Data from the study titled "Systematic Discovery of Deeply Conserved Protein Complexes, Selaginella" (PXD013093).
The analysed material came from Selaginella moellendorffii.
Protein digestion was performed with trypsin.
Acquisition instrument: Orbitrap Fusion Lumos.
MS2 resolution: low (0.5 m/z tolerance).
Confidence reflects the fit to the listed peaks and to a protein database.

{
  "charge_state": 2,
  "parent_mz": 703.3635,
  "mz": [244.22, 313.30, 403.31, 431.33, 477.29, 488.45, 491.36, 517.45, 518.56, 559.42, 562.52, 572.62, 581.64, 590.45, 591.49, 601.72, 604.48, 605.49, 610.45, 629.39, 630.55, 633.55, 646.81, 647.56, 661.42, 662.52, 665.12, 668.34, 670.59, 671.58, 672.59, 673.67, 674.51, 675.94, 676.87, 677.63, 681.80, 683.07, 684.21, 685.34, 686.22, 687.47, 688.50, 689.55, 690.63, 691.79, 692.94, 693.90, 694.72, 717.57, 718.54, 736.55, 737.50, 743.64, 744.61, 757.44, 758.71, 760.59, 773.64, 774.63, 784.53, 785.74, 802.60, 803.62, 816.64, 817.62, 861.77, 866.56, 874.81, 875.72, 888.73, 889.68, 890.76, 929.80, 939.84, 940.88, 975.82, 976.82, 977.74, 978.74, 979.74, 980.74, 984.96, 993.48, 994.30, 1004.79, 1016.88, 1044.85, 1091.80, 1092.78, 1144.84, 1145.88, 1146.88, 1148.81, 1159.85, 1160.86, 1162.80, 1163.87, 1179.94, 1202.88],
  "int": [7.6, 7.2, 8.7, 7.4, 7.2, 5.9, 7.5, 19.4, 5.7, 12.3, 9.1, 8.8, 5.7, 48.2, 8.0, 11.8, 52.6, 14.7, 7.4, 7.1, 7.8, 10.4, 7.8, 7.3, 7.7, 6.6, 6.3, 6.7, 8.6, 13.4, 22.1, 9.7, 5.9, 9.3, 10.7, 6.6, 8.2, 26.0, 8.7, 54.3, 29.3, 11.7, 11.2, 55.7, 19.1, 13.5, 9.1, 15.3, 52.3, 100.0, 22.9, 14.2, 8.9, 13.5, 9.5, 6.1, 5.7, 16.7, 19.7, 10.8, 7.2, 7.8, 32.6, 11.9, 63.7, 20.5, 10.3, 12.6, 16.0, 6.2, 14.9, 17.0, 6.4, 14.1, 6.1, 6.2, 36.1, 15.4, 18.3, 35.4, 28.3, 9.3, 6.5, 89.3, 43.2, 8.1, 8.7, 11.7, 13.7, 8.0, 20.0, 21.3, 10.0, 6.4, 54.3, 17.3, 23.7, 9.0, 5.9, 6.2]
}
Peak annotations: y(2) (244.22) | y(5) (517.45) | y(6) (604.48) | y(7) (717.57) | y(8) (816.64) | y(9) (929.80) | y(10) (1044.85) | y(11) (1159.85) | b(4) (477.29) | b(5) (590.45) | b(6) (689.55) | b(7) (802.60) | b(8) (889.68) | b(9) (1004.79) | b(10) (1091.80) | b(11) (1162.80) | b(6)-H2O (671.58) | b(7)-H2O (784.53) | a(5) (562.52) | precursor-H2O 2+ (694.72) | y(5) isotope (518.56) | b(5) isotope (591.49) | y(6) isotope (605.49) | b(6) isotope (690.63) | y(7) isotope (718.54) | b(7) isotope (803.62) | y(8) isotope (817.62) | b(8) isotope (890.76) | b(10) isotope (1092.78) | y(11) isotope (1160.86) | b(11) isotope (1163.87)
Best match: FVDDLVISDSAPK
ID confidence: confident
Modified residues: none
Chemical formula: C63H100N14O22
Calculated mass: 1404.7137 Da
Cleavages seen: 10 of 12
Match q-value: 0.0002
Stretches of unproven order: F1-V2, P12-K13